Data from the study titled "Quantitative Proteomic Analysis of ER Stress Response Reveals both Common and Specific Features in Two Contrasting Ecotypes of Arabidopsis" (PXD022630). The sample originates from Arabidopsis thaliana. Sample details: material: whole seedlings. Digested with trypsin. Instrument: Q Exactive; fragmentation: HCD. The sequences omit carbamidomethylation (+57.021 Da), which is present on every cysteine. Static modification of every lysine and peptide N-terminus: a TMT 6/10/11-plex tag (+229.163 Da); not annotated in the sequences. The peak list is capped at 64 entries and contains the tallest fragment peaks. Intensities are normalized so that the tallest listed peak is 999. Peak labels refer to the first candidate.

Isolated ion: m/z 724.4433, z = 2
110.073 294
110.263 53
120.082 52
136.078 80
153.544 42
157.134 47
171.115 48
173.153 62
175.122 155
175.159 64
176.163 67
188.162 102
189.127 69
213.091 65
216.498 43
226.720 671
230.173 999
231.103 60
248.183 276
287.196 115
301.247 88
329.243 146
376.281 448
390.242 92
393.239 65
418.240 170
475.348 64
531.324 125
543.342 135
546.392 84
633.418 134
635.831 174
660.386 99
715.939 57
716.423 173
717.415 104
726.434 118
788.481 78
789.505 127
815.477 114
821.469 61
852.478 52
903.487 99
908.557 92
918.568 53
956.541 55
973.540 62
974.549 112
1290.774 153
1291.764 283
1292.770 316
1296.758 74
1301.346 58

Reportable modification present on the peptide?
Negative.

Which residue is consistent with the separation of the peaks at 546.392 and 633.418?
Gap of 87.026 observed, consistent with residue mass 87.032 for serine (S).

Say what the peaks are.
376.281 y1 | 475.348 y2 | 546.392 y3 | 633.418 y4 | 789.505 y6 | 287.196 b1 | 418.240 b2 | 531.324 b3 | 716.423 b5 | 815.477 b6 | 973.540 b8 | 956.541 b8-NH3 | 390.242 a2 | 715.939 parent-NH3^2 | 230.173 cleaved tag | 717.415 b5 isotope

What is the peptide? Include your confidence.
1. GMIQGVSAVK [99%]

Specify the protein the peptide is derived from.
Glycerol-3-phosphate dehydrogenase [NAD(+)] At3g07690, cytosolic (At3g07690, Q9S785), residues 365 to 374 (shared; other genes: 2).